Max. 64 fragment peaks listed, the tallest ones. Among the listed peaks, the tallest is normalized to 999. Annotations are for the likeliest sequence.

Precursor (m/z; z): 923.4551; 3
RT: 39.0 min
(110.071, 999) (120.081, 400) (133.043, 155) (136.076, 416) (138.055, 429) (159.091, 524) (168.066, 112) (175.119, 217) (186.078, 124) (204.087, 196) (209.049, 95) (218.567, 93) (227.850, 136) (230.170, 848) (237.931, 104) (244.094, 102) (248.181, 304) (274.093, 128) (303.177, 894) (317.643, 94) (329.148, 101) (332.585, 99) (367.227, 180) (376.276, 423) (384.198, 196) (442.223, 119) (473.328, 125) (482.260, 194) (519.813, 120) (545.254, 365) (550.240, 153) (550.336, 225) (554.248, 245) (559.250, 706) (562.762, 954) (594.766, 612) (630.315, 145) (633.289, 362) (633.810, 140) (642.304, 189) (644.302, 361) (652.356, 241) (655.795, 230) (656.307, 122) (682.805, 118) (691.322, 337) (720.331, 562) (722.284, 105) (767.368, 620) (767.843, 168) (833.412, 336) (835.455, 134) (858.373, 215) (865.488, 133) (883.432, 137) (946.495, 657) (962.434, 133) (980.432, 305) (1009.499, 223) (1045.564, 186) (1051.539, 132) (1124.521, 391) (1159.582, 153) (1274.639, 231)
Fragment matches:
- 175.12: y1 +R
- 303.18: y2 +Q
- 633.29: y6
- 720.33: y7 +S
- 833.41: y8 +I
- 946.50: y9 +L
- 1045.56: y10 +V
- 1274.64: y12 +DN
- 367.23: b1 +(tmt)-H
- 482.26: b2 +D
- 652.36: b4 +GL
- 384.20: b5++ +D
- 1009.50: b7 +QN
- 1124.52: b8 +D
- 562.76: b8++
- 655.80: b9++ +W
- 691.32: b10++ +A
- 559.25: y5-NH3
- 554.25: b8-NH3++
- 682.81: b10-NH3++
- 244.09: int(DQ)
- 329.15: int(DNV)
- 110.07: imm(H)
- 159.09: imm(W)
- 230.17: intact tag
Proposed peptides:
* (tmt)-HDGLDQNDWAIDNVLISGSADQR (confidence 99%)
Modified residues: a TMT 6/10/11-plex tag on the N-terminus | Molecular formula: C114[13C]4H183N34[15N]O42 | Precursor error: +2.5 ppm | Matched intensity: 55% | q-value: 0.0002 | Protein: Reelin (RELN, P78509) | Precursor neutral mass: 2767.343 Da | Order not shown by the fragments: G3-L4, Q6-N7, D12-N13, G18-D21

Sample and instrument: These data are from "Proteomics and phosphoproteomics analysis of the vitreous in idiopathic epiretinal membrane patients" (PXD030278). Sample: Homo sapiens. Conditions of this sample: material: vitreous humor. Digestion protease: trypsin. Instrument: Orbitrap Exploris 480 (fragmentation by HCD).